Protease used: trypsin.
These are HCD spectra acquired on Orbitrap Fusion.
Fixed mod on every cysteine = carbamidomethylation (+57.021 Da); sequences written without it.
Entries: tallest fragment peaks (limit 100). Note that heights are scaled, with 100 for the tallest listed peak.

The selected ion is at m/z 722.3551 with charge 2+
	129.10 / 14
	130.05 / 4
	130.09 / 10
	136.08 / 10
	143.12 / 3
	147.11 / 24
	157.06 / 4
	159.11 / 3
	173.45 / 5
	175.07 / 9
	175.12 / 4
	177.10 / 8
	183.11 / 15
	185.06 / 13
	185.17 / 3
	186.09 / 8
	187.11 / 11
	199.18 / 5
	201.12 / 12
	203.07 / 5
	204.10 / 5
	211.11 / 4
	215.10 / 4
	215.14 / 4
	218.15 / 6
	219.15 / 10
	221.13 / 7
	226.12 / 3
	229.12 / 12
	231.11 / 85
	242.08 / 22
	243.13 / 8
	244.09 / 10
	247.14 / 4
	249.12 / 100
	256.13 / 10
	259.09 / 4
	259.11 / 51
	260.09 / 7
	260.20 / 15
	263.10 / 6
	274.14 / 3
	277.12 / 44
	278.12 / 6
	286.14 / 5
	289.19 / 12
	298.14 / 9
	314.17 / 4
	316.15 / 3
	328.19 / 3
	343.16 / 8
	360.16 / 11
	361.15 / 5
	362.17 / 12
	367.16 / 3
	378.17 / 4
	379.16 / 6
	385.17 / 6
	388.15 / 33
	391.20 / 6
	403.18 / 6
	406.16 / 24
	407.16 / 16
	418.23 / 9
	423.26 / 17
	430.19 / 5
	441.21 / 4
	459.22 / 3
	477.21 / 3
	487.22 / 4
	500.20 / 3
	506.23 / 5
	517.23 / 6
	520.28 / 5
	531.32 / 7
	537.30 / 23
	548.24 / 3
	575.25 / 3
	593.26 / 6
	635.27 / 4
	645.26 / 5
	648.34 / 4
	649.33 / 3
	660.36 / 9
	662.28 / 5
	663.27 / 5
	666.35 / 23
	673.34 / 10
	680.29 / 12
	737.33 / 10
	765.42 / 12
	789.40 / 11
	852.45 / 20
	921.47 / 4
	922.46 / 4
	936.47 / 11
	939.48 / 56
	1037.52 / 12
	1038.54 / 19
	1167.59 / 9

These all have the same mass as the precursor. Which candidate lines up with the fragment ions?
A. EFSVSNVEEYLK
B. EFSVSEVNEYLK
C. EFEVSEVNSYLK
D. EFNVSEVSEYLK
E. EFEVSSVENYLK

E
Matches among the b and y ions: 5 for A, 7 for B, 9 for C, 5 for D and 12 for E.

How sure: near certain, 99%
Annotated peaks: y1-H2O (129.10), y1-NH3 (130.09), Imm-Y (136.08), y1 (147.11), internal-SS-H2O (157.06), internal-VS-CO (159.11), internal-SS (175.07), internal-VS (187.11), internal-EV-CO (201.12), internal-EV-H2O (211.11), internal-EV (229.12), internal-EN (244.09), a2 (249.12), internal-VSS-H2O (256.13), b2-H2O (259.11), y2 (260.20), internal-VSS (274.14), b2 (277.12), internal-NY (278.12), internal-EVS-H2O (298.14), internal-EVS (316.15), internal-VEN (343.16), a3 (378.17), b3-H2O (388.15), internal-NYL (391.20), internal-EVSS (403.18), b3 (406.16), y3 (423.26), internal-SVEN (430.19), b4-H2O (487.22), internal-VENY (506.23), y4-NH3 (520.28), y4 (537.30), y5-H2O (648.34), y5 (666.35), y6 (765.42), y7 (852.45), y8-H2O (921.47), y8-NH3 (922.46), y8 (939.48), y9 (1038.54), y10 (1167.59)
Further peaks fit a co-eluting peptide: DSGFTFEELEAAK/2 at m/z 722.34, with b2 (203.07), y2 (218.15), b3 (260.09), y3 (289.19), b4 (407.16), y4 (418.23), y5 (531.32), y6 (660.36), y7 (789.40), y8 (936.47), y9 (1037.52)